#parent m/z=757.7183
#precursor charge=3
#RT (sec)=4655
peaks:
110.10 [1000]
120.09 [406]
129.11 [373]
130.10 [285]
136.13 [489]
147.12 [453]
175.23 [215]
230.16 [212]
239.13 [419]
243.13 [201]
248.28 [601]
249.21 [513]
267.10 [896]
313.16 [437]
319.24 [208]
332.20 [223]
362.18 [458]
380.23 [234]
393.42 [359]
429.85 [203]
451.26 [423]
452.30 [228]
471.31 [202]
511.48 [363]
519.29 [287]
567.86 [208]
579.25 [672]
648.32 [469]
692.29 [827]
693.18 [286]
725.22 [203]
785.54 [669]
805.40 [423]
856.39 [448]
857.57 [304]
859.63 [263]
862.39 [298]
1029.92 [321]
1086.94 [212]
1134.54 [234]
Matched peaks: 147.12 is y1 +K, 248.28 is y2 +T, 319.24 is y3 +A, 519.29 is y5 +SL, 648.32 is y6 +E, 785.54 is y7 +H, 393.42 is y7^2, 856.39 is y8 +A, 267.10 is b2 +HE, 380.23 is b3 +L, 451.26 is b4 +A, 579.25 is b5 +Q, 692.29 is b6 +L, 805.40 is b7 +L, 862.39 is b8 +G, 129.11 is y1-H2O, 230.16 is y2-H2O, 362.18 is b3-H2O, 239.13 is a2, 110.10 is Imm-H, 120.09 is Imm-F, 136.13 is Imm-Y, 693.18 is b6+i, 857.57 is y8+i
Candidate: HELAQLLGFENYAHESLATK
Confidence: 99%
Mods: none
Elemental formula: C102H155N27O32
Share of listed intensity explained: 72%
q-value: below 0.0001
Neutral mass: 2270.133 Da
Residues whose order the peaks leave open: H1-E2, F9-Y12, S16-L17

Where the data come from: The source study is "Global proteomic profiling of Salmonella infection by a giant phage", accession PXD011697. Organism: Salmonella phage SPN3US. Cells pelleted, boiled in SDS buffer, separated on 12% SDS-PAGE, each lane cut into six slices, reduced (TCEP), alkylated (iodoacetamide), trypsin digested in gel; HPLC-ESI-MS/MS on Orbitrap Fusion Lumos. Experimental condition: material: cells; medium: M9CA medium with glucose. Proteins were digested with trypsin. Instrument = Orbitrap Fusion Lumos. Fragment tolerance: 0.5 m/z.